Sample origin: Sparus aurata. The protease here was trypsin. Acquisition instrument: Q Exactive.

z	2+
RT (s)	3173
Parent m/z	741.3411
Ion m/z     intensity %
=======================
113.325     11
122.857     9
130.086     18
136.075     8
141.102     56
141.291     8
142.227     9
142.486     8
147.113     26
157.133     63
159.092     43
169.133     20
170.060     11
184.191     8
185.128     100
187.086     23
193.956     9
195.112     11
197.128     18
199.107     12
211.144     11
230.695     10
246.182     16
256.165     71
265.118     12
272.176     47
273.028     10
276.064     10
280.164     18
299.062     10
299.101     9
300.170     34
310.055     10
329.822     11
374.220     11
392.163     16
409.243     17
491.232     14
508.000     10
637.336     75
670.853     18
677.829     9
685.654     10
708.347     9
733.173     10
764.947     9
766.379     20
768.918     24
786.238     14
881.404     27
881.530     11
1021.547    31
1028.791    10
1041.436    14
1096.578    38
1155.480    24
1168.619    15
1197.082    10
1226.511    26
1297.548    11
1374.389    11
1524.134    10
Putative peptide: ALAANC(+57.02)DEPMYVK
Certainty: 99%
Runners-up: n/a
Modifications: carbamidomethylation on C6; Elemental formula: C63H100N16O21S2; Precursor error: -0.9 ppm; Explained intensity: 44%; Cleavages seen: 10 of 12; Source protein: 40S ribosomal protein S12 (RPS12, A0A671VSQ1); Protein positions: 50-62; Termini: one end was not made by the enzyme
Peak identities: y1-NH3 130.086 | Y immonium 136.075 | y1 147.113 | a2 157.133 | b2 185.128 | y2 246.182 | b3 256.165 | internal C(+57.02)D 276.064 | internal PMY 392.163 | y3 409.243 | internal PMYV 491.232 | y5 637.336 | y6 766.379 | y7 881.404 | y8 1041.436 | y9 1155.480 | y10 1226.511 | y11 1297.548